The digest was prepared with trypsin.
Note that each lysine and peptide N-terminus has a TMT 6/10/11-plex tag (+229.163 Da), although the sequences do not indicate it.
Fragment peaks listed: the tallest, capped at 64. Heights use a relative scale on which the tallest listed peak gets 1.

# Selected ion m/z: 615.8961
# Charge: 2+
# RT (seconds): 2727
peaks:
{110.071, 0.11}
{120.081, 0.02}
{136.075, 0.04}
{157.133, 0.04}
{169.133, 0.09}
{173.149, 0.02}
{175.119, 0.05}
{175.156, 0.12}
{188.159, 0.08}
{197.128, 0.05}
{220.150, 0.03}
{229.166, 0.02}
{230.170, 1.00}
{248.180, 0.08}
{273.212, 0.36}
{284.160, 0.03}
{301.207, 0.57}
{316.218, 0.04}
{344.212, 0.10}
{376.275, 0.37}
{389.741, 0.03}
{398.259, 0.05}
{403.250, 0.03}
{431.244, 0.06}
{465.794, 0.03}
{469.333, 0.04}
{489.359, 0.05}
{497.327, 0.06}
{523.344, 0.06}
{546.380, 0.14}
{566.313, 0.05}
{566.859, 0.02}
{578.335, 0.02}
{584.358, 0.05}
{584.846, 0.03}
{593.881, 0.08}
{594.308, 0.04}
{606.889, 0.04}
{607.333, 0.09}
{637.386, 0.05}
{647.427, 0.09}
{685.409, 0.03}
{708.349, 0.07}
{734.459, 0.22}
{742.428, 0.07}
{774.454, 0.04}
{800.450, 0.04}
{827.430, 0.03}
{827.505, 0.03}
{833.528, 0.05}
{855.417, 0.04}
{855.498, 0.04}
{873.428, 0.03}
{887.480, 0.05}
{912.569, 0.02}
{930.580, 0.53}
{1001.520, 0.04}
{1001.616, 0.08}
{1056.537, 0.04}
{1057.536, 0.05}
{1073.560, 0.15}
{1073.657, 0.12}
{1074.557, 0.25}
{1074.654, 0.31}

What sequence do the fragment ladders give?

The precursor is at m/z 615.8961, its charge is 2+, and its neutral mass is 1229.778 Da.

We read the y series from the C-terminus, starting from water plus a proton (19.018):
y1 376.275: +357.257 = K(+229.16)
y2 489.359: +113.084 = L/I
y3 546.380: +57.021 = G
y4 647.427: +101.047 = T
y5 734.459: +87.032 = S
y6 833.528: +99.069 = V
y7 930.580: +97.052 = P
Subtract the last y ion from the whole peptide (MH+): 300.20 = A with the terminal +229.16

b series, N-terminal end first, starting from the mass of a proton (1.007):
b1 301.207: +300.200 = A with the terminal +229.16
b2 398.259: +97.052 = P
b3 497.327: +99.068 = V
b4 584.358: +87.031 = S
b5 685.409: +101.051 = T
b6 742.428: +57.019 = G
End of the b ladder to MH+ - H2O: 470.35 = a gap that could be K(+229.16) + L/I

The peptide in the match is APVSTGIK, at 1229.775 Da by calculation. These steps cannot tell L from I.

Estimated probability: 0.99
Interpreted peaks:
ion	m/z
PV-28 internal	169.133
PV internal	197.128
cleaved tag	230.170
a1	273.212
PVS internal	284.160
b1	301.207
y1	376.275
b2	398.259
y7(2+)	465.794
a3	469.333
y2	489.359
b3	497.327
y3	546.380
b4	584.358
precursor-18(2+)	606.889
y4	647.427
b5	685.409
y5	734.459
b6	742.428
y6	833.528
y7-18	912.569
y7	930.580